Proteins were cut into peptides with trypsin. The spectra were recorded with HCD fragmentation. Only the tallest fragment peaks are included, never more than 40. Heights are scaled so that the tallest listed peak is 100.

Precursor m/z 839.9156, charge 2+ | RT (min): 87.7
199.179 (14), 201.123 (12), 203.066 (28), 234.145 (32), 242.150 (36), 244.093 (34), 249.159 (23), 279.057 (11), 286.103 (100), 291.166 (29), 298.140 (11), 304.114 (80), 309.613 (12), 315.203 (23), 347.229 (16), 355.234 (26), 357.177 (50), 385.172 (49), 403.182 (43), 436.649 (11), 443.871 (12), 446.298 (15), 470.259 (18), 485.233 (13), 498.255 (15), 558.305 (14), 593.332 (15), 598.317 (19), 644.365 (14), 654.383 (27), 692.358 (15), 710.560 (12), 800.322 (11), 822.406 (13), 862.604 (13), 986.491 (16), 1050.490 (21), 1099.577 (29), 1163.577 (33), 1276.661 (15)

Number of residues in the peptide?
15 amino acid residues.

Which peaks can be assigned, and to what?
internal TV: 201.123
b2: 203.066
y2: 234.145
b3-18: 286.103
b3: 304.114
y3: 347.229
b4-18: 385.172
b4: 403.182
y4: 446.298
b5-18: 498.255
y5: 593.332
y6-64: 644.365
y7: 822.406
y9-64: 986.491
y9: 1050.490
y10-64: 1099.577
y10: 1163.577
y11: 1276.661

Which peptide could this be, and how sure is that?
1) SDTVILNNNDM[Oxidation]VISK: 99%